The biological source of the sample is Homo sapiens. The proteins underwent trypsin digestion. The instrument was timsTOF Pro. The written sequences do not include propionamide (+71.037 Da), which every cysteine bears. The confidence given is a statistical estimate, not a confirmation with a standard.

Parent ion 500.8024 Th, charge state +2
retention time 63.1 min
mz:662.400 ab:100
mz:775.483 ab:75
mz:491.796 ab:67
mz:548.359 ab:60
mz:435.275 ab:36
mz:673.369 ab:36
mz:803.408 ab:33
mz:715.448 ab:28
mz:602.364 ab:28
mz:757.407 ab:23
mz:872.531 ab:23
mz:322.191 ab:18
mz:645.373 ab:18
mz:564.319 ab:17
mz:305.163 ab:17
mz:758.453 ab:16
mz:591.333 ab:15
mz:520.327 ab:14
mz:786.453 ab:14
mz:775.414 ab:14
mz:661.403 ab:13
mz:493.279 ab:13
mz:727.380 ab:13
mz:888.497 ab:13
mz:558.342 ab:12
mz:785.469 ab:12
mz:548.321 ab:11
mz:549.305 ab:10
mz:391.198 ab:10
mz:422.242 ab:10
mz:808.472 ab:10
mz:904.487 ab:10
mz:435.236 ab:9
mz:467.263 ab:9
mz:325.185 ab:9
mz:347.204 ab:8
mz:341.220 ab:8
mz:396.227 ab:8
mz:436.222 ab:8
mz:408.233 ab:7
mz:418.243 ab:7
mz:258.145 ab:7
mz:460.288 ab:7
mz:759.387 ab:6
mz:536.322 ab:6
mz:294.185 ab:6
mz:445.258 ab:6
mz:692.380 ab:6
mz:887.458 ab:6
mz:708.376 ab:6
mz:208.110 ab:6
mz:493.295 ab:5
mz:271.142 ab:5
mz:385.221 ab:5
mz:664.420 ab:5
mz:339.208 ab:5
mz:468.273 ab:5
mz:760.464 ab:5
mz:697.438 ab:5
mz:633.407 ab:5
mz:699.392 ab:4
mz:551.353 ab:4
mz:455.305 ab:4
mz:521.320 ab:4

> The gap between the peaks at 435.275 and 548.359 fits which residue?
The gap is 113.084, which matches leucine or isoleucine (L/I), residue mass 113.084.

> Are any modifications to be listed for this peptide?
No, none to report.

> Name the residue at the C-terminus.
Arginine (R).

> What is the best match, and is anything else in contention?
QPINLIFR
Chance of being right: 99%

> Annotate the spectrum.
- y5, 662.400
- y6, 775.483
- p-H2O^2, 491.796
- y4, 548.359
- y3, 435.275
- y7, 872.531
- y2, 322.191
- y5-NH3, 645.373
- y2-NH3, 305.163
- y6-NH3, 758.453
- b6-H2O, 661.403
- b5-H2O, 548.321
- b5-NH3, 549.305
- b7-H2O, 808.472
- b4-H2O, 435.236
- internal-INL, 341.220
- b4-NH3, 436.222
- y3-NH3, 418.243
- b2-H2O, 208.110
- b3, 339.208

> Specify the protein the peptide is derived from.
Small nuclear ribonucleoprotein E (SNRPE, P62304), residues 16 to 23.

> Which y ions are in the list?
y2, y3, y4, y5, y6 and y7.